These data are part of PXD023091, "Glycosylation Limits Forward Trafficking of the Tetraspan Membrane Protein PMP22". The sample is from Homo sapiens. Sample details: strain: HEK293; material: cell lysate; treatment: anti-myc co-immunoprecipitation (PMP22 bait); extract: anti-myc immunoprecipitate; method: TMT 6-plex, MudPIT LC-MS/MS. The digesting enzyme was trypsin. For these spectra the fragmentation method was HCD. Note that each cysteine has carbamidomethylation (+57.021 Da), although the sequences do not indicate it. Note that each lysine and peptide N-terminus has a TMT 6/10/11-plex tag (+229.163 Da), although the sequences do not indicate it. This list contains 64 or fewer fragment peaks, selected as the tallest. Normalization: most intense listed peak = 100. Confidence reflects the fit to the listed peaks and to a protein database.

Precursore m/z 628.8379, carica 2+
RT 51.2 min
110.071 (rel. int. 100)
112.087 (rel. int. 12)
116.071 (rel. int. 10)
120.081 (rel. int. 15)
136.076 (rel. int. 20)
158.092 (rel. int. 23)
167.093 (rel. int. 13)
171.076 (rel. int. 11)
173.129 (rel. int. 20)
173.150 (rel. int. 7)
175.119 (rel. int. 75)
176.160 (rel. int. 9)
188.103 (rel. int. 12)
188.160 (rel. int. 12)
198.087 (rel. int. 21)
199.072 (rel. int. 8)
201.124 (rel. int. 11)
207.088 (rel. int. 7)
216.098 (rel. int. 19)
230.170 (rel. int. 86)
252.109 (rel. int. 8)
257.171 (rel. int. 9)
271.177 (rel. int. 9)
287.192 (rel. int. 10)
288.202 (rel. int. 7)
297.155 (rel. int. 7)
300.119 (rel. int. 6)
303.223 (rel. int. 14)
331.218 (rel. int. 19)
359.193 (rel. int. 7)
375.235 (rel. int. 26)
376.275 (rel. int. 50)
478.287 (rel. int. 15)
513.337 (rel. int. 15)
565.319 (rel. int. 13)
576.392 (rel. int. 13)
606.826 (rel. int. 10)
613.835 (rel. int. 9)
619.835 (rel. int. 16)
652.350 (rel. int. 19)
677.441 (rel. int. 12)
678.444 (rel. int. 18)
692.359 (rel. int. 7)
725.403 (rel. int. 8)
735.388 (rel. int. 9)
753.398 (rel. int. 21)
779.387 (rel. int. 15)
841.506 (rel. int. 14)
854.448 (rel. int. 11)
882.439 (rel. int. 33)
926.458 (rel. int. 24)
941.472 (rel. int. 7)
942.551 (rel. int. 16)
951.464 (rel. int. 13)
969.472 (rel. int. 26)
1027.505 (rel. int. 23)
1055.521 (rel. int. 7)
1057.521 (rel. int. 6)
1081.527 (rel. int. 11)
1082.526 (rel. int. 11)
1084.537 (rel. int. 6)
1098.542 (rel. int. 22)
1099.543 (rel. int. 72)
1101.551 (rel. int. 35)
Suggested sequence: TFSSTESLR, 0.99
Molecular formula: C51[13C]4H90N13[15N]O19
Precursor mass error: +0.1 ppm
Share of listed intensity explained: 44%
Backbone bonds with an ion: 8 of 8
From protein: Golgin subfamily A member 2 (GOLGA2, Q08379)
Residues: 120-128
Taxon: Homo sapiens
Order taken from the database: none
Interpreted peaks: 112.087 (R-17 immonium), 120.081 (F immonium), 158.092 (y1-17), 175.119 (y1), 230.170 (cleaved tag), 271.177 (y2-17), 288.202 (y2), 303.223 (a1), 331.218 (b1), 375.235 (y3), 478.287 (b2), 565.319 (b3), 619.835 (prec-18^2), 652.350 (b4), 692.359 (y6), 725.403 (a5), 735.388 (b5-18), 753.398 (b5), 779.387 (y7), 854.448 (a6), 882.439 (b6), 926.458 (y8), 941.472 (a7), 951.464 (b7-18), 969.472 (b7)